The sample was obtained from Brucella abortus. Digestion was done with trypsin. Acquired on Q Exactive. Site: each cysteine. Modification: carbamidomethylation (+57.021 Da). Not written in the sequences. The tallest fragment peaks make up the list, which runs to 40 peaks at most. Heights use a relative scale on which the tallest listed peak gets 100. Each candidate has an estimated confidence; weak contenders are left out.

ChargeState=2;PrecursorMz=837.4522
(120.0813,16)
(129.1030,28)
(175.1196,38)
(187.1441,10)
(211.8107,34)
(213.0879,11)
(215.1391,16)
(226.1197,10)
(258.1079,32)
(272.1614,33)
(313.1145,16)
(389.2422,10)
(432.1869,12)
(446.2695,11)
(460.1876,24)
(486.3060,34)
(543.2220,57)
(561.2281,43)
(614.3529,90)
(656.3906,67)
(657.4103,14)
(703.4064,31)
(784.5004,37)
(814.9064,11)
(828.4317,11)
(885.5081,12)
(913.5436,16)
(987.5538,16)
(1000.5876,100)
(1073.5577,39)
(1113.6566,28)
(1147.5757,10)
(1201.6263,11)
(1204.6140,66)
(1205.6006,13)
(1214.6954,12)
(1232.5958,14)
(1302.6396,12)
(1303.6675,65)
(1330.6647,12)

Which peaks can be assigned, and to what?
175.1196: y1, 446.2695: y4, 784.5004: y7, 913.5436: y8, 1000.5876: y9, 1113.6566: y10, 1214.6954: y11, 313.1145: b4, 460.1876: b5, 561.2281: b6, 543.2220: b6-H2O, 432.1869: a5, 828.4317: parent-H2O²⁺, 120.0813: F immonium

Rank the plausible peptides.
(pyro)-QSGGFTISEKPLSAIR
Reliability: 0.99
Further peaks fit a co-eluting peptide: TLGVVGCGNIGSIVATR, 2+, precursor 837.46. Ions: 215.1391: b2, 272.1614: b3, 703.4064: y7, 987.5538: y10, 1204.6140: y12, 1303.6675: y13